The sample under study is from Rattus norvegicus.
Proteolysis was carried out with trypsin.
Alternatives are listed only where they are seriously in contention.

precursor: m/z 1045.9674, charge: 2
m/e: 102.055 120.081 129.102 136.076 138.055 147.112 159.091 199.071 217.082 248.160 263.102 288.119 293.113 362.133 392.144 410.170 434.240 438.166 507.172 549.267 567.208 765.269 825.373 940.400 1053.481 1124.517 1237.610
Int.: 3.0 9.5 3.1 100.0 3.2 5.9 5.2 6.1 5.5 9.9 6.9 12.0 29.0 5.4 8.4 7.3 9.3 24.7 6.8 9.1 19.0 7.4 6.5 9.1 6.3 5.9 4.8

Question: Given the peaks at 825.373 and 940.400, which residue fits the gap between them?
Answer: The gap amounts to 115.027; the matching residue is aspartate (D) at residue mass 115.027.

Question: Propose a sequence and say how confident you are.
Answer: [Gln->pyro-Glu]-QYYESEALAIDFEDWTK
Reliability: firm

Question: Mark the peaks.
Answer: {"102.055": "imm E", "120.081": "imm F", "129.102": "y(1)-H2O", "136.076": "imm Y", "147.112": "y(1)", "159.091": "imm W", "199.071": "int ES-H2O", "217.082": "int ES", "248.160": "y(2)", "263.102": "int DF", "288.119": "int SEA", "293.113": "int YE", "392.144": "int DFE", "410.170": "a(3)", "434.240": "y(3)", "438.166": "b(3)", "507.172": "int DFED", "549.267": "y(4)", "567.208": "b(4)", "765.269": "b(6)-H2O", "825.373": "y(6)", "940.400": "y(7)", "1053.481": "y(8)", "1124.517": "y(9)", "1237.610": "y(10)"}